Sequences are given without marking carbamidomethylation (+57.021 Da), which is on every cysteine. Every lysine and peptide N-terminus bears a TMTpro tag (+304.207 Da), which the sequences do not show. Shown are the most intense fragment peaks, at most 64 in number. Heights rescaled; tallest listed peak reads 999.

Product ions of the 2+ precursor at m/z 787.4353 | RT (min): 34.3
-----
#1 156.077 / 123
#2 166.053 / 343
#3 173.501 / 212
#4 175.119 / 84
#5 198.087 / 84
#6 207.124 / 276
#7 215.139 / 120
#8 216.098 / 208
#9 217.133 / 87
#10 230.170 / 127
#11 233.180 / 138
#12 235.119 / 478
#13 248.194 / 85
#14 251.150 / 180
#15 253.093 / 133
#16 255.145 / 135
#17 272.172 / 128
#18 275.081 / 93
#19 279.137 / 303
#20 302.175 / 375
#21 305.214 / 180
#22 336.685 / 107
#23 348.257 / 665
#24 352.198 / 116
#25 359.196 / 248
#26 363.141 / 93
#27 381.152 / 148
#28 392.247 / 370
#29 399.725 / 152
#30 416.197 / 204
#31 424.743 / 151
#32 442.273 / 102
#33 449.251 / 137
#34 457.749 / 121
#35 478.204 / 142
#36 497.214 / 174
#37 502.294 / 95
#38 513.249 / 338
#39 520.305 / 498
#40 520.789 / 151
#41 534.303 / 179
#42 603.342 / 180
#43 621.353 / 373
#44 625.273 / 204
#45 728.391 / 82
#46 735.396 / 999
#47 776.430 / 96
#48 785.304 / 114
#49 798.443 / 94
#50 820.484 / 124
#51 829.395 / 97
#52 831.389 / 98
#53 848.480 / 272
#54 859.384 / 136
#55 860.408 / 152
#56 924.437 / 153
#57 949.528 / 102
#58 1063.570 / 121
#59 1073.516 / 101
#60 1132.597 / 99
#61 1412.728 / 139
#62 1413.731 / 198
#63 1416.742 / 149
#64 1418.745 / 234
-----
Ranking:
- HNIEIEYVPR 90%
Modified residues: only the fixed ones | Elemental formula: C65[13C]7H113N17[15N]2O20 | Calculated mass: 1572.8585 Da | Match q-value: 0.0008 | Protein match: Leucine rich repeat neuronal 6A, isoform CRA_a (Lingo1, A6J4R0) | Position in protein: 591-600 | Measured neutral mass: 1572.856 Da | Order not fixed by the main ion series: N2-E4, I5-E6, Y7-V8
Ion assignments: 175.119 -> y1, 255.145 -> y2-NH3, 272.172 -> y2, 305.214 -> tag ion, 442.273 -> b1, 520.789 -> b6^2+, 534.303 -> y4, 776.430 -> y6, 798.443 -> b4, 1132.597 -> y9

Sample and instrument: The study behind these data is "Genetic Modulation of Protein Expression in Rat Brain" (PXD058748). The sample material stems from Rattus norvegicus. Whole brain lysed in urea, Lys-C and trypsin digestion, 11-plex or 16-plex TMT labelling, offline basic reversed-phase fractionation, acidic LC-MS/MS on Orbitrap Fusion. The digestion used trypsin. Peptides were fragmented with HCD and the spectra were recorded on Orbitrap Fusion.